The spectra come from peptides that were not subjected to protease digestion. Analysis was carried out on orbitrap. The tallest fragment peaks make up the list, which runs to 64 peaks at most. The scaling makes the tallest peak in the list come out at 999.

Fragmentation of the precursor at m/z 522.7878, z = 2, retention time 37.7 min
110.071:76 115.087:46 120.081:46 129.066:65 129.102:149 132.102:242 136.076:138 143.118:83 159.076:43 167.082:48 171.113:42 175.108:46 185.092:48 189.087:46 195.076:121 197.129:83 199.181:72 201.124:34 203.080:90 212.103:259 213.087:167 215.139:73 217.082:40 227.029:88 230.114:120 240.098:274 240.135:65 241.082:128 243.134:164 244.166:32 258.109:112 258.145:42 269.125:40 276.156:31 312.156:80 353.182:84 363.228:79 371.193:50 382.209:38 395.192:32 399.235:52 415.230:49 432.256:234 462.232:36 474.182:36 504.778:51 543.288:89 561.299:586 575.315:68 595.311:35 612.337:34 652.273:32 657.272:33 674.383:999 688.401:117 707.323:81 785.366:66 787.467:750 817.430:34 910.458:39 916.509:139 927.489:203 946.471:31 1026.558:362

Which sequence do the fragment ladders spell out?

At charge 2+, a precursor m/z of 522.7878 gives a neutral mass of 1043.561 Da.

y series, read from the C-terminus, starting from water plus a proton (19.018):
y ion 175.108: +156.090 = a gap consistent with R, or G + V
y ion 276.156: +101.048 = T
y ion 432.256: +156.100 = R
y ion 561.299: +129.043 = E
y ion 674.383: +113.084 = L/I
y ion 787.467: +113.084 = L/I
y ion 916.509: +129.042 = E
Subtracting the last y ion from MH+: 128.06 = Q

b ions in order from the N-terminus, measured from a proton (1.007):
b2 258.109: +257.102 = a gap consistent with A + W, or E + Q
b3 371.193: +113.084 = L/I
b ion 927.489: +556.296 = a stretch of undetermined residues
Whole peptide (MH+, less water) minus the last b ion: 99.07 = V

From b 927.489, y 175.108 and the neutral mass: 57.02 = G

Matched to QEILERTGV, 1043.561 Da calc. The steps do not tell L from I, so the letters chosen there are not shown by the ladders.

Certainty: very strong
Assignments: 159.076 (int(TG)), 175.108 (y2), 215.139 (int(EI-CO)), 230.114 (a2), 240.098 (b2-H2O), 241.082 (b2-NH3), 243.134 (int(EI)), 258.109 (b2), 258.145 (y3-H2O), 276.156 (y3), 353.182 (b3-H2O), 371.193 (b3), 399.235 (int(LER)), 415.230 (y4-NH3), 432.256 (y4), 543.288 (y5-H2O), 561.299 (y5), 595.311 (b5-H2O), 674.383 (y6), 787.467 (y7), 910.458 (b8-NH3), 916.509 (y8), 927.489 (b8)